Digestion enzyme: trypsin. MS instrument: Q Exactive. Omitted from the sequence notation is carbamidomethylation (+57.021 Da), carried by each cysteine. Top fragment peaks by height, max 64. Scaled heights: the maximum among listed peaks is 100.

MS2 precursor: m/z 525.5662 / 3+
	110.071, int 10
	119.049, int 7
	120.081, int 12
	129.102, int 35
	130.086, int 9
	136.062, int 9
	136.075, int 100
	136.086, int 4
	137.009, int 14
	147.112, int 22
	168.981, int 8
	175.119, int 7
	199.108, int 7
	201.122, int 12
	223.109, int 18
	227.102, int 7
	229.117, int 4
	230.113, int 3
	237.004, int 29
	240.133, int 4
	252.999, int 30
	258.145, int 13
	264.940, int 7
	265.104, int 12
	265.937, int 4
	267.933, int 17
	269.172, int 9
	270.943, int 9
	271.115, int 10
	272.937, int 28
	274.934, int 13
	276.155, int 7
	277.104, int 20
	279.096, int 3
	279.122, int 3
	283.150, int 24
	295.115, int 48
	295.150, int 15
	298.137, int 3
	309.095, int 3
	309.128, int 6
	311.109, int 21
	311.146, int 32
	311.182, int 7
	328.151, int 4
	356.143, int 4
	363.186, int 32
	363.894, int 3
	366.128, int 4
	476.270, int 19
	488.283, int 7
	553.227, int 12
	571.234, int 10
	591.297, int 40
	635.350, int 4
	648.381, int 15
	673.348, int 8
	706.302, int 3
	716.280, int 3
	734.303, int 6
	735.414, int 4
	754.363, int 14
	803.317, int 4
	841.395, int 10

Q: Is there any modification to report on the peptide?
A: No, none to report.

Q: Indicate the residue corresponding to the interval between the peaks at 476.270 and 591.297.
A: Gap 115.027: aspartate (D), residue mass 115.027.

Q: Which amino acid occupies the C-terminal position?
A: K, that is, lysine.

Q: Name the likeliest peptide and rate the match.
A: TPEEGGYSYDISEK
Estimated confidence: firm, 99%
Other contenders: -

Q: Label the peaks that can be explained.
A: y1 (147.112) | y2 (276.155) | y3 (363.186) | y4 (476.270) | y5 (591.297) | y6 (754.363) | y7 (841.395) | b2 (199.108) | b3 (328.151) | b6 (571.234) | b7 (734.303) | y1-18 (129.102) | y1-17 (130.086) | y2-18 (258.145) | b6-18 (553.227) | b7-18 (716.280) | b8-18 (803.317) | a7 (706.302) | internal PEE (356.143) | internal SYD (366.128) | immonium Y (136.075)

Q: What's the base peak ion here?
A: Peak m/z 136.075 -> immonium Y: the immonium ion of tyrosine.